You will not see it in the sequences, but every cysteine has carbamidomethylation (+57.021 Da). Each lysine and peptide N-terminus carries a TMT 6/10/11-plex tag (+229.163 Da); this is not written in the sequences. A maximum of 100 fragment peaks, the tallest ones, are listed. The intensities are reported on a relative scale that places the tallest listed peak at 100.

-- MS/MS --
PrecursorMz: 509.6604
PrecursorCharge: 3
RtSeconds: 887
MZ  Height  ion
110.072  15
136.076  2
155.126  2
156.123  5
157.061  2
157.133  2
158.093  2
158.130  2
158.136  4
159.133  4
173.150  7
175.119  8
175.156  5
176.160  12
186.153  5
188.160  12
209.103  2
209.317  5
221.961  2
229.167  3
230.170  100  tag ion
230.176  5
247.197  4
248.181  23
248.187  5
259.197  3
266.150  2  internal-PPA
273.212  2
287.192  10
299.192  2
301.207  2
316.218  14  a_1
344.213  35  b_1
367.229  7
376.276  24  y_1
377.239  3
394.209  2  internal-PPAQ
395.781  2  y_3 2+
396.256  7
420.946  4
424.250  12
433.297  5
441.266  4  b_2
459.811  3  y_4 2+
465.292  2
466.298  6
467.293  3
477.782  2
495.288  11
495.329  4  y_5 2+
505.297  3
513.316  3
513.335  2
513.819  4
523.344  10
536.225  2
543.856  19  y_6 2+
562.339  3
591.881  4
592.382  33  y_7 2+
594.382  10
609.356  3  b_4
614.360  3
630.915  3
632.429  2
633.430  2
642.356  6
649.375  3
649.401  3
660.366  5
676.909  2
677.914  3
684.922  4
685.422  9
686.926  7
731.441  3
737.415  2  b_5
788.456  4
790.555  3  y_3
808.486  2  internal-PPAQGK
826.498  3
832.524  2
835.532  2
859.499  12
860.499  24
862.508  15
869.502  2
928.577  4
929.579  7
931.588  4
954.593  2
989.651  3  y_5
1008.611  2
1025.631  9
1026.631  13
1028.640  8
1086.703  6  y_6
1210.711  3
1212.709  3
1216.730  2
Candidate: NPPAQGKK
Confidence in the match: 98%
Not ruled out: none in contention
PTMs: only the fixed ones
Calculated monoisotopic mass: 1525.9549 Da
Mass error: +2.9 ppm
Explained intensity: 37%
Bonds covered: 6 of 7
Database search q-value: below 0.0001
From protein: RNA-binding protein 12 (RBM12, Q9NTZ6)
Species: Homo sapiens
Measured neutral mass: 1525.959 Da

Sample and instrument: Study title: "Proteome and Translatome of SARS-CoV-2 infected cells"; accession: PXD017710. In terms of species, the sample is from Homo sapiens. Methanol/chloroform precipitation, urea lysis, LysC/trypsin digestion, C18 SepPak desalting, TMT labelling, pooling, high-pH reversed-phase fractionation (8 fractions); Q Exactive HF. Sample details: run type: fraction series; material: cells; fraction: 6. The digestion used trypsin. The instrument was Q Exactive HF, and the fragmentation method was HCD.